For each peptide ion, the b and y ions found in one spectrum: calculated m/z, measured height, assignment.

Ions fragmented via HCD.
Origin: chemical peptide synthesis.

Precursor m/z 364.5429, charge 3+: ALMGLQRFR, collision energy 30
175.119(0.108) y1
185.128(0.068) b2
239.648(0.004) y3^2
303.677(0.018) y4^2
322.187(0.042) y2
360.219(0.026) y5^2
388.730(0.310) y6^2
454.250(1.000) y7^2
478.288(0.011) y3
510.792(0.137) y8^2
606.347(0.018) y4
776.453(0.021) y6

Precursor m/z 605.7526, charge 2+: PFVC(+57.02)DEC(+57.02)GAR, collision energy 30
175.119(0.065) y1
245.128(0.752) b2
246.156(0.006) y2
303.178(0.041) y3
344.197(0.130) b3
434.158(0.046) y7^2
463.208(0.088) y4
483.692(0.030) y8^2
504.228(0.023) b4
557.226(0.027) y9^2
592.251(0.219) y5
619.254(0.027) b5
707.278(0.215) y6
867.308(0.827) y7
966.377(1.000) y8
1113.445(0.417) y9

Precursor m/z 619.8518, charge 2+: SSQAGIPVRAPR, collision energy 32
175.119(1.000) y1
272.172(0.147) y2
303.130(0.119) b3
343.209(0.118) y3
348.219(0.233) y6^2
374.167(0.167) b4
431.188(0.333) b5
468.791(0.112) y9^2
532.820(0.262) y10^2
544.273(0.121) b6
576.336(0.150) y11^2
695.431(0.520) y6
865.537(0.156) y8
896.495(0.113) b9
936.574(0.155) y9
967.532(0.147) b10
1064.585(0.191) b11

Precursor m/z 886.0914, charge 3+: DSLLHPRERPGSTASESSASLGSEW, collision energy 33
203.066(0.029) b2
205.097(1.000) y1
334.140(0.138) y2
421.172(0.059) y3
429.234(0.015) b4
478.193(0.074) y4
566.293(0.117) b5
591.277(0.049) y5
678.309(0.024) y6
759.395(0.056) b14^2
802.911(0.075) b15^2
867.432(0.290) b16^2
910.948(0.108) b17^2
948.490(0.041) b8
954.464(0.204) b18^2
989.982(0.371) b19^2
1033.499(0.542) b20^2
1045.990(0.068) y20^2
1090.041(0.246) b21^2
1114.520(0.042) y21^2
1118.551(0.369) b22^2
1162.067(0.145) b23^2
1171.062(0.030) y22^2
1226.589(0.390) b24^2
1227.604(0.271) y23^2

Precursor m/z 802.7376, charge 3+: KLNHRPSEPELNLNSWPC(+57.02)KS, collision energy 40
234.145(0.775) y2
242.186(0.092) b2
246.118(0.077) y4^2
356.229(0.057) b3
394.175(0.568) y3
481.762(0.164) b8^2
491.228(1.000) y4
493.288(0.160) b4
530.288(0.123) b9^2
594.810(0.473) b10^2
649.389(0.259) b5
651.352(0.291) b11^2
708.373(0.526) b12^2
764.915(0.084) b13^2
962.517(0.326) b8
1188.612(0.198) b10
1415.739(0.056) b12

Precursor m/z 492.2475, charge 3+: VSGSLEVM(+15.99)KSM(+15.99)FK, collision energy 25
147.113(0.022) y1
187.108(0.119) b2
244.129(0.002) b3
294.181(0.015) y2
331.161(0.003) b4
402.193(0.004) y6^2
441.217(0.007) y3
451.727(0.016) y7^2
474.247(0.007) b9^2
516.249(0.023) y8^2
528.249(0.021) y4
572.791(0.043) y9^2
573.288(0.036) b6
616.307(0.054) y10^2
644.817(0.591) y11^2
656.344(0.325) y5
688.333(1.000) y12^2
803.379(0.026) y6
902.447(0.030) y7
1031.490(0.020) y8

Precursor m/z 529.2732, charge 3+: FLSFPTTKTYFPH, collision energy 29
156.077(0.104) y1
253.130(0.251) y2
261.160(0.185) b2
332.658(0.002) y5^2
348.192(0.028) b3
396.706(0.007) y6^2
400.198(0.036) y3
447.229(0.017) y7^2
495.260(0.006) b4
497.753(0.024) y8^2
512.279(0.002) b9^2
546.280(1.000) y9^2
563.261(0.023) y4
619.814(0.114) y10^2
663.330(0.453) y11^2
664.309(0.103) y5
693.361(0.004) b6
719.872(0.108) y12^2
792.404(0.027) y6
893.452(0.040) y7
994.499(0.034) y8
1091.552(0.120) y9
1186.614(0.014) b10

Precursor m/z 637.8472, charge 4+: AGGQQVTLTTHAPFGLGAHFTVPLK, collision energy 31
129.066(0.310) b2
147.113(0.339) y1
186.087(0.497) b3
260.197(0.050) y2
314.146(0.438) b4
357.250(0.460) y3
421.250(0.209) y7^2
442.204(0.148) b5
456.318(0.036) y4
456.769(0.022) y8^2
461.931(0.047) y13^3
485.279(0.078) y9^2
531.296(0.158) y15^3
541.273(0.119) b6
541.821(0.024) y10^2
547.783(0.045) b11^2
557.366(0.079) y5
564.979(0.111) y16^3
570.332(0.061) y11^2
583.302(0.072) b12^2
598.661(0.295) y17^3
631.828(0.021) b13^2
636.356(0.261) y18^3
643.866(0.059) y12^2
670.039(1.000) y19^3
692.393(0.553) y13^2
698.357(0.044) b21^3
703.061(0.749) y20^3
704.434(0.145) y6
727.911(0.269) y14^2
745.748(0.390) y21^3
755.405(0.037) b8
788.434(0.026) y22^3
796.441(0.154) y15^2
801.425(0.044) b24^3
807.441(0.097) y23^3
826.448(0.164) y24^3
841.493(0.093) y7
897.489(0.102) y17^2
922.974(0.038) b19^2
954.031(0.059) y18^2
969.552(0.096) y9
1004.554(0.180) y19^2
1054.089(0.050) y20^2
1096.566(0.034) b22^2
1383.778(0.082) y13
1454.815(0.027) y14

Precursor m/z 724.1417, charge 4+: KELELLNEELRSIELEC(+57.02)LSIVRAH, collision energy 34
156.077(1.000) y1
228.138(0.026) y6^3
258.145(0.061) b2
298.187(0.034) y5^2
341.703(0.065) y6^2
371.229(0.050) b3
383.215(0.073) y3
398.245(0.035) y7^2
478.261(0.047) y8^2
482.283(0.254) y4
500.271(0.049) b4
595.367(0.175) y5
599.324(0.032) y10^2
599.333(0.032) y15^3
613.356(0.065) b5
682.399(0.576) y6
720.387(0.060) y12^2
726.440(0.060) b6
784.438(0.076) b13^2
795.484(0.119) y7
848.959(0.346) b14^2
898.496(0.041) y15^2
905.501(0.187) b15^2
955.514(0.117) y8
970.023(0.246) b16^2
1050.038(0.056) b17^2
1084.557(0.089) y9
1084.560(0.089) y18^2
1197.644(0.055) y10

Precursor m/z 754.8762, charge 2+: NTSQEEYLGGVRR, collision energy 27
175.119(1.000) y1
216.098(0.756) b2
410.743(0.407) y7^2
475.264(0.502) y8^2
647.331(0.915) y11^2
697.855(0.533) y12^2
820.479(0.683) y7
1334.634(0.734) b12

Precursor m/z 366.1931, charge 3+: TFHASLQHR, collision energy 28
156.593(0.077) y2^2
175.119(0.355) y1
312.178(0.457) y2
320.680(0.114) y5^2
356.198(0.161) y6^2
386.182(0.128) b3
424.728(1.000) y7^2
440.236(0.342) y3
498.262(0.101) y8^2
544.251(0.109) b5
553.320(0.172) y4
640.353(0.361) y5
711.390(0.409) y6